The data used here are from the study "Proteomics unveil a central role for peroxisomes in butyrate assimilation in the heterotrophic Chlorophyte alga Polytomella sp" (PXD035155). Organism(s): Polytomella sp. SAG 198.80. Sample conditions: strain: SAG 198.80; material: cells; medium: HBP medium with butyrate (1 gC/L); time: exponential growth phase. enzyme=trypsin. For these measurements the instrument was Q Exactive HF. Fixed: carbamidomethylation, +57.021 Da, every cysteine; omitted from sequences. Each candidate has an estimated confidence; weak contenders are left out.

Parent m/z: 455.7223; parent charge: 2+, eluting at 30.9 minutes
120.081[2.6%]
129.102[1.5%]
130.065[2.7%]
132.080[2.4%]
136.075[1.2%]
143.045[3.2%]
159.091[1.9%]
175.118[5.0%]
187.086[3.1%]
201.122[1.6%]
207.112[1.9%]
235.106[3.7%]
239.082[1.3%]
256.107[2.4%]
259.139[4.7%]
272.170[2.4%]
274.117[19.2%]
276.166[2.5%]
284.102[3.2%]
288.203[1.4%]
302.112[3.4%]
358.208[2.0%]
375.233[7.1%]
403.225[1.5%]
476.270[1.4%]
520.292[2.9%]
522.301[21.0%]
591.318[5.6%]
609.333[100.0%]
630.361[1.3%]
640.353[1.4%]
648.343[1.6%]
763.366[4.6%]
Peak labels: y1 at 175.118, y2 at 276.166, y3 at 375.233, y4 at 522.301, y5 at 609.333, b2 at 302.112, y2-NH3 at 259.139, y3-NH3 at 358.208, y5-H2O at 591.318, b2-H2O at 284.102, a2 at 274.117, internal-VT at 201.122, internal-SF-CO at 207.112, internal-SF at 235.106, F immonium at 120.081, W immonium at 159.091
Candidates: {"DWSFVTR": "confident, 99%"}
Elemental formula: C42H59N11O12 | Precursor error: -4.8 ppm | Cleavages seen: 5 of 6 | Observed mass: 909.430 Da | Residues whose order the peaks leave open: D1-W2